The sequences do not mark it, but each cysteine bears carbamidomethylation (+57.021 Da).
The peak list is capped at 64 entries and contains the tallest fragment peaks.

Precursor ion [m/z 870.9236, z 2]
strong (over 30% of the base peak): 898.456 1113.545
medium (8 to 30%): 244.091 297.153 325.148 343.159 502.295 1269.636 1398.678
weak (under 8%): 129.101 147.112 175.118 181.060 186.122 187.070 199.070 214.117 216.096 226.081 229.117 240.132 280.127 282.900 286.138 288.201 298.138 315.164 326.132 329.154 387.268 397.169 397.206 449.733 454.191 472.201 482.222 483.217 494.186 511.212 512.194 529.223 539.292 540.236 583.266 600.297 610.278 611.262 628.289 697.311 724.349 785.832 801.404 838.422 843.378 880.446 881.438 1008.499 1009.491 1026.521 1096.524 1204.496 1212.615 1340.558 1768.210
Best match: ENVEGVSQPPSDDVIR
Confidence in the match: 99%
Mods: none | Elemental formula: C72H117N21O29 | Matched intensity: 85% | Bond coverage: 12 of 15 | Protein: Inositol-tetrakisphosphate 1-kinase (ITPK1, A0A671WA26) | Residues: 283-298 | Organism: Sparus aurata | Neutral mass: 1739.833 Da | Order taken from the database: E1-N2, P10-D12
Annotated peaks: 175.118 y1 | 186.122 internal NV-CO | 187.070 internal EG | 214.117 internal NV | 216.096 a2 | 226.081 b2-H2O | 229.117 internal VE | 244.091 b2 | 286.138 internal VEG | 288.201 y2 | 315.164 a3 | 325.148 b3-H2O | 326.132 b3-NH3 | 343.159 b3 | 387.268 y3 | 397.169 internal PPSD | 449.733 y8++ | 454.191 b4-H2O | 472.201 b4 | 502.295 y4 | 511.212 b5-H2O | 512.194 b5-NH3 | 529.223 b5 | 600.297 y5-NH3 | 610.278 b6-H2O | 611.262 b6-NH3 | 628.289 b6 | 697.311 b7-H2O | 801.404 y7 | 843.378 b8 | 880.446 y8-H2O | 881.438 y8-NH3 | 898.456 y8 | 1008.499 y9-H2O | 1009.491 y9-NH3 | 1026.521 y9 | 1096.524 y10-NH3 | 1113.545 y10 | 1212.615 y11 | 1269.636 y12 | 1398.678 y13
Looks chimeric with: RGDPIPEGWGCDAQGK, 2+, precursor 871.90. Ions: 147.112 y1 | 329.154 b3 | 539.292 b5 | 1204.496 y11 | 1340.558 b12

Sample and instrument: Sample species: Sparus aurata. Conditions of this sample: material: skin mucus; treatment: hypoxia. Digest: trypsin. The measurements were made on Q Exactive.